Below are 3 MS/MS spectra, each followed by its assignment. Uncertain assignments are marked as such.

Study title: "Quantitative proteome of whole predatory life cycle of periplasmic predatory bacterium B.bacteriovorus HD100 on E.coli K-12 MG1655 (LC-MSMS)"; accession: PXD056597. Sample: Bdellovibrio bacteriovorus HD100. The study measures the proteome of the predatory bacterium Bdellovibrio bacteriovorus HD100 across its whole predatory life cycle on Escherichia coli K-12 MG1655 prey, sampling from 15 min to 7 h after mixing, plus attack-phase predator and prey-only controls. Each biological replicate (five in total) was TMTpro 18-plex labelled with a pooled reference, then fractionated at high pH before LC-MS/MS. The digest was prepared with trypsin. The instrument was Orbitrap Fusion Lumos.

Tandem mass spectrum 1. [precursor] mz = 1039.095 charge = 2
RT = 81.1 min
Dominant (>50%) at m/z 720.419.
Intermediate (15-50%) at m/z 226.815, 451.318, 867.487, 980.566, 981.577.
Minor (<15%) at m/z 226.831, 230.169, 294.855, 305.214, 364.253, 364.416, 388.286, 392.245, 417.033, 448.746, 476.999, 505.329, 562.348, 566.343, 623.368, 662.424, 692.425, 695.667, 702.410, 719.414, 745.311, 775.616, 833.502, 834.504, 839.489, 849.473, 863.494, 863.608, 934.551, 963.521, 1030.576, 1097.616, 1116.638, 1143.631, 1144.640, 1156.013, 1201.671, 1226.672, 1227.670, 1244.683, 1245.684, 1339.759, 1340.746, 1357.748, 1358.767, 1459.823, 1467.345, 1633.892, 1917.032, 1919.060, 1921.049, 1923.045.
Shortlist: {"[+304.2071]-SIGGTFIYTIPGDK[+304.2071]": "50%", "[+304.2071]-SIGGTFIYTLPGDK[+304.2071]": "50%"}
Fragment ions for the first candidate: 720.419 (b5) | 867.487 (b6) | 451.318 (y1) | 981.577 (b7 M+1) | 980.566 (b7) | 392.245 (b1) | 1340.746 (y9-NH3) | 1227.670 (b9-H2O M+1) | 1245.684 (b9 M+1) | 1244.683 (b9) | 1226.672 (b9-H2O) | 1144.640 (b8 M+1) | 305.214 (cleaved tag) | 505.329 (b2) | 1339.759 (b10-H2O) | 934.551 (y6) | 1143.631 (b8) | 692.425 (a5) | 1097.616 (y7) | 562.348 (b3) | 623.368 (y3) | 839.489 (a6) | 1030.576 (p-NH3++) | 1357.748 (b10) | 833.502 (y5) | 849.473 (b6-H2O) | 702.410 (b5-H2O) | 364.253 (a1) | 566.343 (y2)

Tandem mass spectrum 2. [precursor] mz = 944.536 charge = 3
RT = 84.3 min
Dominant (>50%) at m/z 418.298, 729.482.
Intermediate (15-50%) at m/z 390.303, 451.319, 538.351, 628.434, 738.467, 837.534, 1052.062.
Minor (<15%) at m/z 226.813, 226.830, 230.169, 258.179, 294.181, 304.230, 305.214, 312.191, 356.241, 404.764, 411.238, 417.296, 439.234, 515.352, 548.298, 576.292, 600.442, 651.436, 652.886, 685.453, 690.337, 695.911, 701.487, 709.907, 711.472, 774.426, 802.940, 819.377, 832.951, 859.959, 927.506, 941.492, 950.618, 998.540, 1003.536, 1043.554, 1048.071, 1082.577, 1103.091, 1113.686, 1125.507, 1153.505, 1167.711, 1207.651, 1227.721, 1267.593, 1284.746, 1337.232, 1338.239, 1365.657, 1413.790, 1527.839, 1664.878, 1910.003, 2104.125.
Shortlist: {"[+304.2071]-LPITPPPFHNEGNYIVSLSK[+304.2071]": "99%"}
Modifications: a TMTpro tag on the N-terminus and a TMTpro tag on K20
Taxon: Bdellovibrio bacteriovorus
Fragment ions: 418.298 (b1) | 729.482 (b4) | 738.467 (y4) | 837.534 (y5) | 538.351 (y2) | 390.303 (a1) | 628.434 (b3) | 1052.062 (y16++) | 451.319 (y1) | 711.472 (b4-H2O) | 941.492 (b14++) | 859.959 (b13++) | 651.436 (y3) | 1003.536 (y15++) | 305.214 (cleaved tag) | 950.618 (y6) | 709.907 (b10++) | 439.234 (int(PPPF)) | 774.426 (b11++) | 1284.746 (y9) | 652.886 (b9++) | 576.292 (int(PPPFH)) | 1207.651 (y19++) | 600.442 (a3) | 832.951 (y12++) | 690.337 (int(PPPFHN)) | 1167.711 (b8) | 1113.686 (y7) | 1413.790 (y10) | 1043.554 (y16-NH3++) | 515.352 (b2) | 802.940 (b12++) | 312.191 (int(PIT)) | 1527.839 (y11) | 1664.878 (y12) | 294.181 (int(PIT-H2O)) | 701.487 (a4) | 1227.721 (y8) | 1082.577 (b17-NH3++)

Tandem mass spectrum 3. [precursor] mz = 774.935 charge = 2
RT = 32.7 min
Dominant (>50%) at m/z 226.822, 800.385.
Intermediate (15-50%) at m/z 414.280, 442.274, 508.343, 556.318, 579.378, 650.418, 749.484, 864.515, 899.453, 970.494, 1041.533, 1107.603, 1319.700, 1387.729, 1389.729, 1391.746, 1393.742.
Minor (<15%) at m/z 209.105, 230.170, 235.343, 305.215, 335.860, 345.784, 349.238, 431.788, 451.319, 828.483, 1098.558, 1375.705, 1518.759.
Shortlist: {"[+304.2071]-HNEDVAAGK[+304.2071]": "99%"}
Modifications: a TMTpro tag on the N-terminus and a TMTpro tag on K9
Taxon: Bdellovibrio bacteriovorus
Fragment ions: 800.385 (b4) | 970.494 (b6) | 442.274 (b1) | 508.343 (y2) | 749.484 (y5) | 650.418 (y4) | 1107.603 (y8) | 579.378 (y3) | 556.318 (b2) | 1041.533 (b7) | 899.453 (b5) | 414.280 (a1) | 864.515 (y6) | 305.215 (cleaved tag) | 1098.558 (b8) | 451.319 (y1)